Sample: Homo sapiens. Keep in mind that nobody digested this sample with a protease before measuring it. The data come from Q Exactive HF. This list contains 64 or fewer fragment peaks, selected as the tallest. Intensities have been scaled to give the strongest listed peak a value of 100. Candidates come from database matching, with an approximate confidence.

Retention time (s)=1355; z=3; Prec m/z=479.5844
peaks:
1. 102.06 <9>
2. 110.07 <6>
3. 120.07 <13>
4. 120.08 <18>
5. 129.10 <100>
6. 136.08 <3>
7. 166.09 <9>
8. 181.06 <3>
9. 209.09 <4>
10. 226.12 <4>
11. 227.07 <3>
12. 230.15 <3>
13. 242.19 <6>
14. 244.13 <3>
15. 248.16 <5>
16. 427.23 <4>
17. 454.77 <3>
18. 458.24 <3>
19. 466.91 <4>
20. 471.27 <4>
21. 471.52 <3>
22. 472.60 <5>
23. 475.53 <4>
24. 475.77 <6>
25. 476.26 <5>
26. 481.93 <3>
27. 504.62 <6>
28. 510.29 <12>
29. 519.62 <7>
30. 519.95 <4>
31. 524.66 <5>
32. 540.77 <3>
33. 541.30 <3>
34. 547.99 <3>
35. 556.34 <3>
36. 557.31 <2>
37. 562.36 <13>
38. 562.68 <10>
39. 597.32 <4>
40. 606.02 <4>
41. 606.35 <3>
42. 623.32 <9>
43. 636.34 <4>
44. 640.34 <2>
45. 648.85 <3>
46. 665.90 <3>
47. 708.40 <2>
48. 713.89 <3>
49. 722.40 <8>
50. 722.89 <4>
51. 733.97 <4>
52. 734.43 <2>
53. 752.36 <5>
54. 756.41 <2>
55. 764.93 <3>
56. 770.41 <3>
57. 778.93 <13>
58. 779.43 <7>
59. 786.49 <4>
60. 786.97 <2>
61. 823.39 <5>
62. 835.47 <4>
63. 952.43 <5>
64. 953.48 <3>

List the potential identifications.
DKLKEAETRAEF, probability 99%

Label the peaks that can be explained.
y1 at 166.09; y5 at 623.32; y6 at 752.36; y7 at 823.39; y8 at 952.43; y9 2+ at 540.77; y10 2+ at 597.32; b2 at 244.13; b8 2+ at 458.24; b11 2+ at 636.34; b2-H2O at 226.12; imm(E) at 102.06; imm(F) at 120.08

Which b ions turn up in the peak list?
b2, b8 and b11.

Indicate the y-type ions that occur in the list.
y1, y5, y6, y7, y8, y9 and y10.

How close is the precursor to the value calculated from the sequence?
The calculated m/z equals 479.5842; accordingly, the error equals +0.5 ppm.

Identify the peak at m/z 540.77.
Assignment for m/z 540.77: y9 2+, i.e. the last 9 residues (KEAETRAEF), charge 2+.